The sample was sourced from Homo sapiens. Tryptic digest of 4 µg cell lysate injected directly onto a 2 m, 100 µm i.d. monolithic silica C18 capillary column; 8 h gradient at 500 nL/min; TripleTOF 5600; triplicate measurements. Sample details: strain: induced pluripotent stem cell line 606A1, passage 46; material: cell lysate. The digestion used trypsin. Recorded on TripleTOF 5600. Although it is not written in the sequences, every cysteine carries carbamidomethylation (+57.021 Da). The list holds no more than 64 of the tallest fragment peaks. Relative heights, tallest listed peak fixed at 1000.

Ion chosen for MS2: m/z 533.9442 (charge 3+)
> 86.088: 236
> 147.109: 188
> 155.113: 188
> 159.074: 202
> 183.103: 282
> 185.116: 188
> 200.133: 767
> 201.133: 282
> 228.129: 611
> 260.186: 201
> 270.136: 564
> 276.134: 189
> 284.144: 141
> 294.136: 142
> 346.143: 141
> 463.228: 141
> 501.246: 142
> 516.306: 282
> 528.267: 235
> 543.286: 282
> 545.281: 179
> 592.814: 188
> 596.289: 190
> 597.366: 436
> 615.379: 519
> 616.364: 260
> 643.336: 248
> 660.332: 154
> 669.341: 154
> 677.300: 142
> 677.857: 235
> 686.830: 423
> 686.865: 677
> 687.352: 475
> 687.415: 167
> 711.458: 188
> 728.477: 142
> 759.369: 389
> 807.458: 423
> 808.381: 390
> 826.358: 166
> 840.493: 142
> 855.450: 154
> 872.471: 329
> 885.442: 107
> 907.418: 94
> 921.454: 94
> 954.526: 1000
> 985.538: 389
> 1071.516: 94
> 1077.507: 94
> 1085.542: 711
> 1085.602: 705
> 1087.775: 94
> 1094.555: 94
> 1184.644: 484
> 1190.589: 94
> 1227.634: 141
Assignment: NLSTVMDEIHTVLK - fairly high
Elemental formula: C69H118N18O23S; Monoisotopic mass: 1598.8338 Da; Precursor error: -14.4 ppm; Intensity explained: 24%
Interpreted peaks:
- 954.526: y8
- 686.865: y12++
- 1184.644: y10
- 597.366: y5
- 543.286: y9++
- 643.336: y11++
- 528.267: prec-NH3+++
- 677.857: y12-H2O++
- 592.814: y10++
- 346.143: int VMD